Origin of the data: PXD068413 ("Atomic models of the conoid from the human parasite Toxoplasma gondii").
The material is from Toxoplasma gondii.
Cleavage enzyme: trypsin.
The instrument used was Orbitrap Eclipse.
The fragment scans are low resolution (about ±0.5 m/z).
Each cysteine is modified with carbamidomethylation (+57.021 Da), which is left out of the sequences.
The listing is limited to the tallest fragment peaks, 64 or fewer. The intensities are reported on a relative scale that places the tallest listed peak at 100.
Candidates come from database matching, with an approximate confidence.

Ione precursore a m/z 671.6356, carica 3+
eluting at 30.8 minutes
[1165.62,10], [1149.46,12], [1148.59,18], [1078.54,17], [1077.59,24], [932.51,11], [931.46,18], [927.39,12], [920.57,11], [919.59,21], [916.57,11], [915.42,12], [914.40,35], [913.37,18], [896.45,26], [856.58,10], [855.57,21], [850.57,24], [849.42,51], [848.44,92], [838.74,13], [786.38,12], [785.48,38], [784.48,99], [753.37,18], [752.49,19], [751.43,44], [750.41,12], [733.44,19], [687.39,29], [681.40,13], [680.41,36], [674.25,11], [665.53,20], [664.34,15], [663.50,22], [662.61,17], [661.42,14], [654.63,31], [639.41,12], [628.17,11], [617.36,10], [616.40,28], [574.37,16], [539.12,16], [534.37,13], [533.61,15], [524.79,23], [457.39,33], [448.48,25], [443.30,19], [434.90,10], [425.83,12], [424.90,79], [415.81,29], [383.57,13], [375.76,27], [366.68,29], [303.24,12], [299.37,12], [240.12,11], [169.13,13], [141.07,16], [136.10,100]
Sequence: QWAGHTSYYAPATM[Oxidation]EQR
Conf.: 0.99
Not ruled out: n/a
Modifications: oxidation on M14 | Formula: C88H125N25O28S | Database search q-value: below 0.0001 | Protein match: Uncharacterized protein (TGME49_235380, S8EZW4) | Protein's organism: Toxoplasma gondii | Measured neutral mass: 2011.885 Da | Order not shown by the fragments: Q1-G4, H5-Y8, T13-E15, Q16-R17
Marked peaks: 136.10 -> Y immonium, 848.44 -> y7, 424.90 -> y7 2+, 849.42 -> y7 13C, 751.43 -> y6, 680.41 -> y5, 457.39 -> b8-H2O 2+, 919.59 -> y8, 752.49 -> y6 13C, 733.44 -> y6-H2O, 443.30 -> b4, 931.46 -> b8, 574.37 -> b10-H2O 2+, 750.41 -> b7-H2O, 303.24 -> y2, 920.57 -> y8 13C, 932.51 -> b8 13C, 1165.62 -> b10